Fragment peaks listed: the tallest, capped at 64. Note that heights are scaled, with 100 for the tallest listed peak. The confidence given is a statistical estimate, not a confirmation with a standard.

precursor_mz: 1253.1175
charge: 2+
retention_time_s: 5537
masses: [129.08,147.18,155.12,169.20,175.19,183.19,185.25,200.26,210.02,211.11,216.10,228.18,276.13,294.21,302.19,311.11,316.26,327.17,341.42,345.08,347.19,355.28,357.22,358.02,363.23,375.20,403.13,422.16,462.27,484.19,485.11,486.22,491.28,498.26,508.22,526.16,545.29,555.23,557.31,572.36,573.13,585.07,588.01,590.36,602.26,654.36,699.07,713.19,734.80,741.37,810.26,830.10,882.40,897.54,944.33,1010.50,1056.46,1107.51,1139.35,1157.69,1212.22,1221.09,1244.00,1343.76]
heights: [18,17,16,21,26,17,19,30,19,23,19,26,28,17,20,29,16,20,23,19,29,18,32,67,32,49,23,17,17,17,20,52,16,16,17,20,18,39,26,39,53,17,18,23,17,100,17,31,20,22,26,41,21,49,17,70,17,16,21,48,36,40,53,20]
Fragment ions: 147.18 y1 +K; 276.13 y2 +E; 557.31 y5 +PLA; 654.36 y6 +P; 897.54 y8 +SR; 1010.50 y9 +L; 1157.69 y10 +F; 1343.76 y11 +W; 830.10 y14++ +DAE; 228.18 b2 +QV; 375.20 b3 +M(ox); 590.36 b5 +QS; 129.08 y1-H2O; 210.02 b2-H2O; 211.11 b2-NH3; 357.22 b3-H2O; 485.11 b4-H2O; 486.22 b4-NH3; 573.13 b5-NH3; 944.33 b8-H2O; 200.26 a2; 347.19 y3 or a3; 1244.00 parent-H2O++
Best hit: QVM(ox)QSWADAEWFLSRPPLAEK (firm, 99%)
Intensity explained: 47%
Measured neutral mass: 2504.220 Da
Order taken from the database: Q1-V2, Q4-S5, W6-A7, D8-E10, S14-R15, P17-A19

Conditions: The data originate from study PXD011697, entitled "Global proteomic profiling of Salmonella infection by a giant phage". The biological material was derived from Salmonella phage SPN3US. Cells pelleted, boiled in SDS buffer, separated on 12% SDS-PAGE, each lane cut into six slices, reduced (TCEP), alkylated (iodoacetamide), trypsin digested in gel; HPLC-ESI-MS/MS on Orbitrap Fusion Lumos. Recorded for this sample: material: cells; medium: M9CA medium with glucose. enzyme=trypsin. What were the spectra measured on? Orbitrap Fusion Lumos. Expect fragment mass errors of up to 0.5 m/z.